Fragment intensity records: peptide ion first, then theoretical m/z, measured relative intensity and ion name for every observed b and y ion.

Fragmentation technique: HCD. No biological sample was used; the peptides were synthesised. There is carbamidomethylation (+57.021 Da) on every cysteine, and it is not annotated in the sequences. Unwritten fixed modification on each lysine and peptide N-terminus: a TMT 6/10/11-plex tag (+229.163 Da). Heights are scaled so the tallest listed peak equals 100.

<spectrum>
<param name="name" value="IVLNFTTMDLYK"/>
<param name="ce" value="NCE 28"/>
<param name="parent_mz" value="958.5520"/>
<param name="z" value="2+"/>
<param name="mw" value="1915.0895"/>
<mz_array>343.254 376.276 442.323 539.339 555.407 652.423 669.450 816.518 898.491 999.538 1100.586 1247.654 1264.681 1361.697</mz_array>
<intensity_array>100.00 75.00 100.00 50.00 50.00 100.00 75.00 50.00 50.00 50.00 50.00 50.00 75.00 75.00</intensity_array>
<annotation>"b1" "y1" "b2" "y2" "b3" "y3" "b4" "b5" "y5" "y6" "y7" "y8" "b9" "y9"</annotation>
</spectrum>

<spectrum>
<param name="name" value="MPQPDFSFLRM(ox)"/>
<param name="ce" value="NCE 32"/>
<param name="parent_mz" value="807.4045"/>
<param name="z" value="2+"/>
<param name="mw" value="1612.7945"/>
<mz_array>166.053 322.154 361.211 458.263 586.322 627.303 724.882 816.407 945.470 1028.487 1032.502 1179.571 1253.598 1292.655</mz_array>
<intensity_array>3.03 2.02 100.00 4.04 18.18 4.04 23.23 26.27 6.06 23.23 8.08 9.09 56.54 7.07</intensity_array>
<annotation>"y1" "y2" "b1" "b2" "b3" "y10²⁺" "b10²⁺" "y6" "b6" "y8" "b7" "b8" "y10" "b9"</annotation>
</spectrum>

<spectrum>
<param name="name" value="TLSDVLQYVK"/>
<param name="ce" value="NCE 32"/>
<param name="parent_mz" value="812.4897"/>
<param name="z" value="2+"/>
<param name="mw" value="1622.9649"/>
<mz_array>331.218 376.276 444.302 475.344 531.334 638.407 646.361 745.429 766.466 858.513 879.550 978.619 986.572 1093.646 1149.635 1180.677 1248.704 1293.762</mz_array>
<intensity_array>37.01 79.98 30.00 36.01 15.00 45.00 100.00 47.00 36.01 38.99 37.01 46.00 40.99 13.00 28.00 27.00 25.00 17.00</intensity_array>
<annotation>"b1" "y1" "b2" "y2" "b3" "y3" "b4" "b5" "y4" "b6" "y5" "y6" "b7" "y7" "b8" "y8" "b9" "y9"</annotation>
</spectrum>

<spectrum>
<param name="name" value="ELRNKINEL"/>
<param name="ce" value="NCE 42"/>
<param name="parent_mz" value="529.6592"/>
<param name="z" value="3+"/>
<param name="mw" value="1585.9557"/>
<mz_array>132.102 261.145 314.703 359.213 371.724 375.187 472.297 550.353 558.340 606.895 614.882 628.398 663.917 742.441 845.529 959.572</mz_array>
<intensity_array>22.85 2.86 31.42 100.00 14.28 8.57 77.15 11.43 37.13 8.57 65.72 11.43 5.71 28.56 8.57 11.43</intensity_array>
<annotation>"y1" "y2" "b3²⁺" "b1" "b4²⁺" "y3" "b2" "b5²⁺" "y7²⁺" "b6²⁺" "y8²⁺" "b3" "b7²⁺" "b4" "y5" "y6"</annotation>
</spectrum>

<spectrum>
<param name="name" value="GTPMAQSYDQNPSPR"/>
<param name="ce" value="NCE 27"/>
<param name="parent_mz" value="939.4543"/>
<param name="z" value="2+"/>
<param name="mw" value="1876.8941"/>
<mz_array>175.119 272.172 287.192 388.239 456.257 570.299 616.333 687.370 698.358 745.838 796.362 813.385 815.428 902.460 1063.480 1180.551 1191.539 1262.576 1422.652 1490.669</mz_array>
<intensity_array>3.00 6.00 11.00 71.00 18.99 5.00 10.00 12.00 100.00 10.00 3.00 6.00 14.00 5.00 8.00 40.99 6.00 6.00 6.00 16.00</intensity_array>
<annotation>"y1" "y2" "b1" "b2" "y4" "y5" "b4" "b5" "y6" "y13²⁺" "y14²⁺" "y7" "b6" "b7" "y9" "b9" "y10" "y11" "b11" "y13"</annotation>
</spectrum>

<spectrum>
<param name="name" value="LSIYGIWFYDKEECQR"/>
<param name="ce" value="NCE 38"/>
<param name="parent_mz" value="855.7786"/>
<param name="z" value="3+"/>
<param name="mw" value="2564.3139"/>
<mz_array>175.119 303.178 343.254 430.286 463.208 539.779 543.370 592.251 706.434 721.293 752.359 763.455 845.398 876.539 930.451 987.542 1078.551 1193.578 1209.687 1356.641 1503.710 1689.789 1859.895</mz_array>
<intensity_array>49.00 7.00 68.99 97.02 27.00 27.00 54.98 25.00 37.01 6.00 4.00 100.00 7.00 35.01 3.00 4.00 28.00 9.00 4.00 12.00 9.00 6.00 3.00</intensity_array>
<annotation>"y1" "y2" "b1" "b2" "y3" "y6²⁺" "b3" "y4" "b4" "y5" "y9²⁺" "b5" "y10²⁺" "b6" "y12²⁺" "b12²⁺" "y6" "y7" "b8" "y8" "y9" "y10" "y12"</annotation>
</spectrum>

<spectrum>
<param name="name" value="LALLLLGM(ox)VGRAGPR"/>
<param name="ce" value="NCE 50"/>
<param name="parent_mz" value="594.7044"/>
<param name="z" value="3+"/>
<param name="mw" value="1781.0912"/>
<mz_array>175.119 272.172 307.180 329.193 343.254 356.714 400.230 414.291 527.375 556.331 613.353 640.460 712.421 753.544 866.628</mz_array>
<intensity_array>17.00 6.00 3.00 8.00 37.99 4.00 15.00 83.98 100.00 3.00 2.00 52.00 2.00 15.00 2.00</intensity_array>
<annotation>"y1" "y2" "y6²⁺" "y3" "b1" "y7²⁺" "y4" "b2" "b3" "y5" "y6" "b4" "y7" "b5" "b6"</annotation>
</spectrum>

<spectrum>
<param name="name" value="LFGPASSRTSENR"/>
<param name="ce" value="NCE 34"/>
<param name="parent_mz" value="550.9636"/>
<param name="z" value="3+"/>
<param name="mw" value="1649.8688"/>
<mz_array>175.119 289.162 303.646 343.254 381.696 418.204 425.212 468.728 490.323 505.237 523.303 547.344 552.773 573.827 581.284 606.284 617.343 654.818 681.864 715.434 738.886 889.498</mz_array>
<intensity_array>34.01 100.00 1.00 27.00 2.00 3.00 4.00 2.00 11.00 11.00 13.00 50.98 4.00 2.00 11.00 17.00 4.00 23.00 50.98 9.00 20.00 1.00</intensity_array>
<annotation>"y1" "y2" "y5²⁺" "b1" "y6²⁺" "y3" "y7²⁺" "y8²⁺" "b2" "y4" "b8²⁺" "b3" "y10²⁺" "b9²⁺" "y11²⁺" "y5" "b10²⁺" "y12²⁺" "b11²⁺" "b5" "b12²⁺" "b7"</annotation>
</spectrum>

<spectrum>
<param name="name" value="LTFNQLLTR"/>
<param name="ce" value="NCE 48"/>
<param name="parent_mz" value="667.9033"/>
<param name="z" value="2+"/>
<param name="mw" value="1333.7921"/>
<mz_array>175.119 276.167 343.254 389.251 444.302 502.335 591.370 630.393 705.413 744.436 833.472 891.505 946.556 992.552</mz_array>
<intensity_array>100.00 20.00 62.01 16.00 96.00 11.00 60.01 6.00 72.02 8.00 39.99 7.00 5.00 9.00</intensity_array>
<annotation>"y1" "y2" "b1" "y3" "b2" "y4" "b3" "y5" "b4" "y6" "b5" "y7" "b6" "y8"</annotation>
</spectrum>

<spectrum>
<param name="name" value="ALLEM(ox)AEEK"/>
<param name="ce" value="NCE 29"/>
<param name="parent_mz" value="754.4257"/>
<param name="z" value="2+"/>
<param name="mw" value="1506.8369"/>
<mz_array>301.207 376.276 414.291 505.318 527.375 656.418</mz_array>
<intensity_array>50.00 50.00 100.00 50.00 50.00 100.00</intensity_array>
<annotation>"b1" "y1" "b2" "y2" "b3" "b4"</annotation>
</spectrum>